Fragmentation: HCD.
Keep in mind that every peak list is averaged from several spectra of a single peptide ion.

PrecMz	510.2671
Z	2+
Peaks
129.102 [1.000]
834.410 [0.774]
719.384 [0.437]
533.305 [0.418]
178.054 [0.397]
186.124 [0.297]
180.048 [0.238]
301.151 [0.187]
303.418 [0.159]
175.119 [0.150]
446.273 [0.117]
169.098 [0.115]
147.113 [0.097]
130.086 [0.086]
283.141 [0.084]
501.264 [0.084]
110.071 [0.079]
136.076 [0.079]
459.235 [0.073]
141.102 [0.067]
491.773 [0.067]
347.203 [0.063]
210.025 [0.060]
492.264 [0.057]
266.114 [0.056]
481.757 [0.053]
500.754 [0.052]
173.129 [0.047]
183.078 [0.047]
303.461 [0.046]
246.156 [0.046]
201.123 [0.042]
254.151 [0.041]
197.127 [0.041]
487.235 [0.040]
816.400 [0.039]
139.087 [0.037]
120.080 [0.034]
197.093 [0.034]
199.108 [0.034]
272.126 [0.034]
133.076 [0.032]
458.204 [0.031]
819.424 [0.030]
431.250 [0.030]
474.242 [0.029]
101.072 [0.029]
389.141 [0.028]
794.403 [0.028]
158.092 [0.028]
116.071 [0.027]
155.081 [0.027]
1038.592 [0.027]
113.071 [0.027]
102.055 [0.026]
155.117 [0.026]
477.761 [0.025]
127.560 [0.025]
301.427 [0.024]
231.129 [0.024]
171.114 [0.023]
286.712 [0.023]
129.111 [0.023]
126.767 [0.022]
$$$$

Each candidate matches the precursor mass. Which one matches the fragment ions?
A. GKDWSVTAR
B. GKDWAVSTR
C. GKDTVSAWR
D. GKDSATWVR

Candidate A. For the b and y ions, the match counts are 11 for A, 8 for B, 7 for C and 7 for D.

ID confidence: firm
Marked peaks: y1 +R (175.119), y2 +A (246.156), y3 +T (347.203), y4 +V (446.273), y5 +S (533.305), y6 +W (719.384), y7 +D (834.410), y8++ +K (481.757), b2 +GK (186.124), b3 +D (301.151), b4 +W (487.235), y1-NH3 (158.092), y7-H2O (816.400), b2-NH3 (169.098), b3-H2O (283.141), a4 (459.235), p-H2O++ (501.264), internal VT-CO (173.129), internal VT (201.123), internal DWS (389.141), internal WSVT (474.242), imm. R (129.111)